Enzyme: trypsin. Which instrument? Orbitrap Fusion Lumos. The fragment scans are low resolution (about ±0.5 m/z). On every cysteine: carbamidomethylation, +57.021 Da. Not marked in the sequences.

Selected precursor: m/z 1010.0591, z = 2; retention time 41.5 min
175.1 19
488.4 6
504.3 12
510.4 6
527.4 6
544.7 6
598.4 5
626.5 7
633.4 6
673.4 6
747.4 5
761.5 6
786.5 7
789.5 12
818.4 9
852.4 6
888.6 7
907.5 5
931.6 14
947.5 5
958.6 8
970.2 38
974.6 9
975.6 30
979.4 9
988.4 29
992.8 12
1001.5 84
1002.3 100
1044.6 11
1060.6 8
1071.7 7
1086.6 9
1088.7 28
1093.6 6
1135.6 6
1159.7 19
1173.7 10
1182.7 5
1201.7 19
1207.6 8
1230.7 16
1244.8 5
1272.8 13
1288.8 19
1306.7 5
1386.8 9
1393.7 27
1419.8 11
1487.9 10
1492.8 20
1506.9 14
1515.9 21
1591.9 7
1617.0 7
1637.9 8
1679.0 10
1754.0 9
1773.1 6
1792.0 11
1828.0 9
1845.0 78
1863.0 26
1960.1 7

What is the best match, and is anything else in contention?
RALSVVYWLLANETLDR
Match confidence: 99%
Other possibilities: none found

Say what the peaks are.
m/z 175.1: y1
m/z 488.4: b8++
m/z 504.3: y4
m/z 510.4: b5-NH3
m/z 527.4: b5
m/z 598.4: a6
m/z 626.5: b6
m/z 633.4: y5
m/z 747.4: y6
m/z 761.5: a7
m/z 789.5: b7
m/z 818.4: y7
m/z 931.6: y8
m/z 947.5: a8
m/z 958.6: b8-NH3
m/z 975.6: b8
m/z 1001.5: precursor-H2O++
m/z 1044.6: y9
m/z 1060.6: a9
m/z 1071.7: b9-NH3
m/z 1088.7: b9
m/z 1173.7: a10
m/z 1201.7: b10
m/z 1230.7: y10
m/z 1244.8: a11
m/z 1272.8: b11
m/z 1386.8: b12
m/z 1393.7: y11
m/z 1487.9: a13
m/z 1492.8: y12
m/z 1515.9: b13
m/z 1591.9: y13
m/z 1617.0: b14
m/z 1679.0: y14
m/z 1792.0: y15
m/z 1828.0: b16-NH3
m/z 1845.0: b16
m/z 1863.0: y16

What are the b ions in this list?
b5, b6, b7, b8, b9, b10, b11, b12, b13, b14 and b16.

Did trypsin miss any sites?
1, namely after R1.

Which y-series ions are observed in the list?
y1, y4, y5, y6, y7, y8, y9, y10, y11, y12, y13, y14, y15 and y16.

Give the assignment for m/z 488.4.
You are looking at b8++ at m/z 488.4, which corresponds to the first 8 residues (RALSVVYW), charge 2+.